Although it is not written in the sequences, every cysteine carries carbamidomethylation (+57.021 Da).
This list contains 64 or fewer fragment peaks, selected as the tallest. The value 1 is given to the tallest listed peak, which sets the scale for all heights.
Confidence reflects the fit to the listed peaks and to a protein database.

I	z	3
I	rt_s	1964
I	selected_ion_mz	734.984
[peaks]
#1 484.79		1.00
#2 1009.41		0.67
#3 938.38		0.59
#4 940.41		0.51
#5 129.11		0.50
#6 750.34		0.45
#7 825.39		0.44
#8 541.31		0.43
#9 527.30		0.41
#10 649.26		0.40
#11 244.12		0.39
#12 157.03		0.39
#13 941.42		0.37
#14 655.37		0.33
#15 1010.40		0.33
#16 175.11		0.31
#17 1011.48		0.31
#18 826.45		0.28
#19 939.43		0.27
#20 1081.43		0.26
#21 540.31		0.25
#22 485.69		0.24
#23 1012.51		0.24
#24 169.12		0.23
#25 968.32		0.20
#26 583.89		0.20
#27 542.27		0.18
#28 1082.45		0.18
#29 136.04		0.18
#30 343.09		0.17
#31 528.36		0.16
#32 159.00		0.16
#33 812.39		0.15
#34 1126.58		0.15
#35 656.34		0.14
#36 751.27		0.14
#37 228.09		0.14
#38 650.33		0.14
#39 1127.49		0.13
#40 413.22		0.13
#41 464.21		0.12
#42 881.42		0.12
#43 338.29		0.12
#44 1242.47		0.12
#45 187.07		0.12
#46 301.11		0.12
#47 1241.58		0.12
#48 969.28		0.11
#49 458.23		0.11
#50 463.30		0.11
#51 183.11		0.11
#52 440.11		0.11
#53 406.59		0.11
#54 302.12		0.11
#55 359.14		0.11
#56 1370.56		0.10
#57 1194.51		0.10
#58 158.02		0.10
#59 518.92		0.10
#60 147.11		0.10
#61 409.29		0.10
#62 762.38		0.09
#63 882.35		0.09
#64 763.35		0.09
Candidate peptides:
  GVMMHHCN(deam)LIAGMTGQCER (confidence 90%)
Elemental formula: C87H143N29O28S5
Calculated mass: 2201.9261 Da
Matched intensity: 46%
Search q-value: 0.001
Protein match: long-chain-fatty-acid--CoA ligase (ACSL4, A0A0B8RW50)
Residues: 246-264
Protein's organism: Sus scrofa
Peak identities: a2 = 129.11; b2 = 157.03; y1 = 175.11; y3 = 464.21; b8^2+ = 484.79; b14^3+ = 518.92; b9^2+ = 541.31; y5 = 649.26; y5 M+1 = 650.33; y6 = 750.34; y6 M+1 = 751.27; y7 = 881.42; y8 = 938.38; y8 M+1 = 939.43; b8 = 968.32; b8 M+1 = 969.28; y9 = 1009.41; y9 M+1 = 1010.40; b9 = 1081.43; b9 M+1 = 1082.45; b10 = 1194.51

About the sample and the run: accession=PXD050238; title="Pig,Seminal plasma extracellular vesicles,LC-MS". The sample was sourced from Sus scrofa domesticus. Experimental condition: strain: Yorkshire; material: seminal plasma extracellular vesicles; extract: ultracentrifugation-isolated vesicles, urea lysis, FASP trypsin digest. Proteolytic enzyme: trypsin. The instrument was Orbitrap Fusion, and the fragmentation method was HCD. Expect fragment mass errors of up to 0.5 m/z.